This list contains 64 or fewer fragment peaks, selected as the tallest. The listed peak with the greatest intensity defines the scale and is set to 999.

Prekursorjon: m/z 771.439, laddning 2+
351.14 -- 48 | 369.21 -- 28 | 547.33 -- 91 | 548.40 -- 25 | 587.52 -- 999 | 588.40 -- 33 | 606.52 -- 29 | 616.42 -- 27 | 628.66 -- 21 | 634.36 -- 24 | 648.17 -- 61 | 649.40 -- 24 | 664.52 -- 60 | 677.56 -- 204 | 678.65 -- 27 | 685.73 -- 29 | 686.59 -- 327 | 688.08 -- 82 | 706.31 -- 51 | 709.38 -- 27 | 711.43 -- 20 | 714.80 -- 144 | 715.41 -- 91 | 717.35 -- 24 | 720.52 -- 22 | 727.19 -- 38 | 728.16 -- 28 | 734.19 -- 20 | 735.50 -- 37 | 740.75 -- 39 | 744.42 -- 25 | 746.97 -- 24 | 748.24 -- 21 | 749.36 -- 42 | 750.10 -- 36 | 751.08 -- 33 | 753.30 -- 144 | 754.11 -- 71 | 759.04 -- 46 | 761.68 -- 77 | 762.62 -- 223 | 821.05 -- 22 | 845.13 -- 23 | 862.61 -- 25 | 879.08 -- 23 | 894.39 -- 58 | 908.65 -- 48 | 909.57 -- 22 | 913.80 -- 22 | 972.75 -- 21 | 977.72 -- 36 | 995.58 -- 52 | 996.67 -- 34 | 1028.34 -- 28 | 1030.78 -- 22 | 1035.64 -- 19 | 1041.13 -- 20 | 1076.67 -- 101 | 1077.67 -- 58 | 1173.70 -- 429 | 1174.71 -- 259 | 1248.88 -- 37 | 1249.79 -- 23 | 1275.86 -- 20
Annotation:
- y5, 547.33
- y8, 908.65
- y10, 1076.67
- y11, 1173.70
- y11++, 587.52
- y13++, 686.59
- y14++, 714.80
- b4, 369.21
- b7, 634.36
- b9, 894.39
- b10, 995.58
- b13, 1248.88
- y7-NH3, 744.42
- y13-H2O++, 677.56
- b4-H2O, 351.14
- b7-H2O, 616.42
- b10-H2O, 977.72
- p-H2O++, 762.62
- y5 13C, 548.40
- y8 13C, 909.57
- b10 13C, 996.67
- y10 13C, 1077.67
- y11 13C, 1174.71
- b13 13C, 1249.79
Suggested sequence: IGPTPPAFLTPGVFK [0.99]
Elemental formula: C76H116N16O18; Calculated mass: 1540.8654 Da; Bonds covered: 8 of 14; Precursor neutral mass: 1540.863 Da

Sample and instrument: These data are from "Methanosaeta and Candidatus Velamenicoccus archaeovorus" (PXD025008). Sample conditions: run type: fraction series; organism: Methanosaeta and Candidatus Velamenicoccus archaeovorus (enrichment culture); material: cells; medium: methanogenic medium with limonene as carbon source; extract: 10 000 S pellet (10kS cells); fraction: gel slice 01. Digestion was done with trypsin. The peptide ions were fragmented by CID; the mass spectrometer was LTQ Orbitrap Velos. Fragment masses are of low resolution, good to about 0.5 m/z.